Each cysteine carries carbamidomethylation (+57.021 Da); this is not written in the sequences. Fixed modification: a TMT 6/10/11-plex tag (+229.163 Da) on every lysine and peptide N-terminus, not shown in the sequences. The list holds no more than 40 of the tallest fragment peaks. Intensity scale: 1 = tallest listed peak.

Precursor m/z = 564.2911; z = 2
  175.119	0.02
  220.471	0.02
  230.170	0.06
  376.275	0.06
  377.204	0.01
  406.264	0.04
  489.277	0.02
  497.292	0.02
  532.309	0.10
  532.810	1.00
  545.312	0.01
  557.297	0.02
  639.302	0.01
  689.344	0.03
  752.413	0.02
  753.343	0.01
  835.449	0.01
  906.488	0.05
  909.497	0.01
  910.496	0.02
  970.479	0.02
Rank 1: MYN[+0.9840]GGVTR
Confidence: 60%
Lower-ranked matches: another sequence or form (40%)
Measured neutral mass: 1126.568 Da
Assignments: 175.119 (y(1)), 489.277 (y(5)), 639.302 (b(3)), 753.343 (b(5)), 230.170 (tag ion)

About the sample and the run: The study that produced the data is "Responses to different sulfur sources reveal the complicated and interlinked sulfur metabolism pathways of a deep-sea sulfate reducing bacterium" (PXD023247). Source organism: Oceanidesulfovibrio marinus. Sample details: run type: fraction series; strain: CS1; material: cells. The digestion used trypsin. The mass spectrometer used was Q Exactive Plus, with HCD as the fragmentation method.